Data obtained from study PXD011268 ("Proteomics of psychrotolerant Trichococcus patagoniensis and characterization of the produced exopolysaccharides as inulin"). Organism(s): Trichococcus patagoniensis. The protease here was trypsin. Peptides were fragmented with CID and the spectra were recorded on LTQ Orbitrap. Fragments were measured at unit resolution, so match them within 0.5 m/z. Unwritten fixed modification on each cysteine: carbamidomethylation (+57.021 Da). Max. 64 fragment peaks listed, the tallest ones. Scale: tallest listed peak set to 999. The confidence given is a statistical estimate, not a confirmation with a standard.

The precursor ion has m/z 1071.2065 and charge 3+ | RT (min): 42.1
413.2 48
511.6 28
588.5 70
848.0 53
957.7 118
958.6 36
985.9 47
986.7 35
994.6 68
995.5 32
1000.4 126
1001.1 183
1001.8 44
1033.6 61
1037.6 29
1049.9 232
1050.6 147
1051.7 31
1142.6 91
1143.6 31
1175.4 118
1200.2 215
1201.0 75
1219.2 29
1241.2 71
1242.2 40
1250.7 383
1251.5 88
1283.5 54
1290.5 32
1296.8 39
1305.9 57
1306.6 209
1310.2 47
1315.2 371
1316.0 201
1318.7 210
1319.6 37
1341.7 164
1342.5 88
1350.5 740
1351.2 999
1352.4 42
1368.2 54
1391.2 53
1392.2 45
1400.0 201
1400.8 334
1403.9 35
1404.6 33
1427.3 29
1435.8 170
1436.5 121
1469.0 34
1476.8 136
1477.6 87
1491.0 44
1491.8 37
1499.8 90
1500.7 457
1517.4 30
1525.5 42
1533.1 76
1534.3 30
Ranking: {"LVEAVAETDEALM(+15.99)EKYLDGEEITKEELK": 0.99}
Matched intensity: 42% | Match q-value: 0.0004 | Taxon: Trichococcus patagoniensis
Peak identities:
413.2 48 b4+
511.6 28 ?
588.5 70 y10++
848.0 53 y14++
957.7 118 y25+++
958.6 36 ?
985.9 47 y16++
986.7 35 ?
994.6 68 ?
995.5 32 ?
1000.4 126 ?
1001.1 183 ?
1001.8 44 ?
1033.6 61 ?
1037.6 29 ?
1049.9 232 ?
1050.6 147 ?
1051.7 31 ?
1142.6 91 y19++
1143.6 31 ?
1175.4 118 y10+
1200.2 215 y20++
1201.0 75 ?
1219.2 29 ?
1241.2 71 ?
1242.2 40 ?
1250.7 383 y21++
1251.5 88 ?
1283.5 54 b23++
1290.5 32 y11+
1296.8 39 ?
1305.9 57 ?
1306.6 209 y22-H2O++ or y22-NH3++
1310.2 47 ?
1315.2 371 y22++
1316.0 201 ?
1318.7 210 ?
1319.6 37 ?
1341.7 164 y23-H2O++
1342.5 88 ?
1350.5 740 y23++
1351.2 999 ?
1352.4 42 ?
1368.2 54 ?
1391.2 53 ?
1392.2 45 ?
1400.0 201 y24++
1400.8 334 ?
1403.9 35 ?
1404.6 33 ?
1427.3 29 ?
1435.8 170 y25++
1436.5 121 ?
1469.0 34 ?
1476.8 136 b26++
1477.6 87 ?
1491.0 44 ?
1491.8 37 ?
1499.8 90 b14-H2O+ or y26++
1500.7 457 ?
1517.4 30 ?
1525.5 42 ?
1533.1 76 ?
1534.3 30 ?